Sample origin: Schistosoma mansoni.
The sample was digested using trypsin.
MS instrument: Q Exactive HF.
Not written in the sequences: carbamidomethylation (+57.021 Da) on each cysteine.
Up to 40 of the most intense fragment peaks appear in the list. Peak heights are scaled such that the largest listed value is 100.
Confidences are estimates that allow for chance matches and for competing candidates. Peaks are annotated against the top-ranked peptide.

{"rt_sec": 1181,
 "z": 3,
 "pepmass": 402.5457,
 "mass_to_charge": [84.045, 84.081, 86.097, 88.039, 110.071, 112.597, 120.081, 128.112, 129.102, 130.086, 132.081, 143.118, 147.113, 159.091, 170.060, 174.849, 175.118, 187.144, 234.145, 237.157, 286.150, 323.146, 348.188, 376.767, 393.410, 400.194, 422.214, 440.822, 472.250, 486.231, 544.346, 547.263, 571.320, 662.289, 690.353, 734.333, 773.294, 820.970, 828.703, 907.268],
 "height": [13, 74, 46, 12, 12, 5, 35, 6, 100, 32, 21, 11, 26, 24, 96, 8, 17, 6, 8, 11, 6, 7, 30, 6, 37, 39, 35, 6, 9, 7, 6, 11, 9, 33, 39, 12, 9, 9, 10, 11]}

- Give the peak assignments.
  147.113 -> y1 +K; 237.157 -> y4²⁺ +PTK; 544.346 -> y5 +A; 400.194 -> b4; 547.263 -> b5 +F; 662.289 -> b6 +D; 129.102 -> y1-H2O; 130.086 -> y1-NH3; 84.081 -> imm. K-NH3; 88.039 -> imm. D; 120.081 -> imm. F

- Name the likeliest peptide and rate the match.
  RGADFDAPTKK - very strong

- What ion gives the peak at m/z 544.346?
  m/z: 544.346 | Ion: y5 | Description: the last 5 residues (APTKK), charge 1+

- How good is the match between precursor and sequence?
  The error is -3.9 ppm relative to the theoretical m/z of 402.5473.